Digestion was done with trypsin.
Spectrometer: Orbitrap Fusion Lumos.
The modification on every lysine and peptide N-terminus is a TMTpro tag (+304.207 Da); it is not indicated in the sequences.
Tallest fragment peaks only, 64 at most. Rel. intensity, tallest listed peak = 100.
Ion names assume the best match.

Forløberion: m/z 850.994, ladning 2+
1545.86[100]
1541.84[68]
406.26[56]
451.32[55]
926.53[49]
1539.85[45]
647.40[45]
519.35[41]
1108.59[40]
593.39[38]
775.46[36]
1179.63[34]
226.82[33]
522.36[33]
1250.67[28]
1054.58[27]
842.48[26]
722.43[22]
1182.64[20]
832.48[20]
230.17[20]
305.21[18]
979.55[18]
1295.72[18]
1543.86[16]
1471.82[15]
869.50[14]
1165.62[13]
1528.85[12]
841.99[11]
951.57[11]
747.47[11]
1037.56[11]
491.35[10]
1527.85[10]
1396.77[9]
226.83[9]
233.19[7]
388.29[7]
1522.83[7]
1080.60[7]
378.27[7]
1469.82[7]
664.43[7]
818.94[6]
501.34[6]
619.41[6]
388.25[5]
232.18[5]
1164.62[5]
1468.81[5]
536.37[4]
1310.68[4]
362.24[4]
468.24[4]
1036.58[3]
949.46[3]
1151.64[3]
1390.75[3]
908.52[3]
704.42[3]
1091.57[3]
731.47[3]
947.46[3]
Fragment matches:
cleaved tag 305.21
a1+ 378.27
b1+ 406.26
y1+ 451.32
a2+ 491.35
b2-H2O+ 501.34
b2+ 519.35
y2+ 522.36
y3+ 593.39
a3+ 619.41
b3+ 647.40
y4-H2O+ 704.42
y4+ 722.43
a4+ 747.47
b4+ 775.46
b5+ 832.48
prec-H2O++ 841.99
prec-NH3++ 842.48
y5+ 869.50
y6-H2O+ 908.52
y6+ 926.53
b6+ 979.55
y7-H2O+ 1036.58
y7-NH3+ 1037.56
y7+ 1054.58
a7+ 1080.60
b7-NH3+ 1091.57
b7+ 1108.59
a8+ 1151.64
y8-H2O+ 1164.62
y8-NH3+ 1165.62
b8+ 1179.63
y8+ 1182.64
b9+ 1250.67
y9+ 1295.72
Rank 1: TIQQGFEAAK [near certain]
Modified residues: only the fixed ones | Calculated monoisotopic mass: 1699.9754 Da | Explained intensity: 63% | Bonds covered: 9 of 9 | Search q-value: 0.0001 | Observed mass: 1699.973 Da